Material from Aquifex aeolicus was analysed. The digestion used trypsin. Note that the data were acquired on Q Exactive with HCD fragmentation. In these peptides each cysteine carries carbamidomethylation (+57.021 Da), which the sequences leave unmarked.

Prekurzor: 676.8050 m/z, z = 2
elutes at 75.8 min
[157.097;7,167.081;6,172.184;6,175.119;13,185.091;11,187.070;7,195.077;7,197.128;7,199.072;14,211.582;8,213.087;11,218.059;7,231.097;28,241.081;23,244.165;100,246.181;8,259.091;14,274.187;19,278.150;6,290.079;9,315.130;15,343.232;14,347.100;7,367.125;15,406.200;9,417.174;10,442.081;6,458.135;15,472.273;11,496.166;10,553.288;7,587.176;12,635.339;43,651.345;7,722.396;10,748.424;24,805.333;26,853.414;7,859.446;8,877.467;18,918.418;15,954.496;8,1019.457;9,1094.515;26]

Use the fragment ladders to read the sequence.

For the precursor at m/z 676.8050 in charge state 2+, the neutral mass is 1351.595 Da.

Reading from the C-terminal end, the y series starts at water plus a proton (19.018):
y2 244.165: +225.147 = possibly K + P
y3 343.232: +99.067 = V
y4 472.273: +129.041 = E
y5 635.339: +163.066 = Y
y6 748.424: +113.085 = L/I
y7 877.467: +129.043 = E
y9 1094.515: +217.048 = possibly C(+57.02) + G
From the last y ion to the intact peptide (MH+): 258.09 = tentatively E + E

Putting the steps together: [gap 258.09][gap 217.048]ELYEV[gap 225.147]. This is not a full sequence. Mass does not tell L from I, so L stands for either.

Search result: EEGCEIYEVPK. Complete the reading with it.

The gap of 258.09 is EE, calculated 258.085.
The gap of 217.048 is GC(+57.02), calculated 217.052.
The gap of 225.147 is PK, calculated 225.148.
Peptide mass: 1351.597 Da (calculated).

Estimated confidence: 99%
Explained peaks:
y2 244.165
y3 343.232
y4 472.273
y5 635.339
y6 748.424
y7 877.467
y9 1094.515
b2 259.091
y7-18 859.446
b2-18 241.081
b4-18 458.135
b5-18 587.176
a2 231.097
internal-EG 187.070
internal-VP 197.128
internal-GC 218.059
internal-CE 290.079
internal-EGC 347.100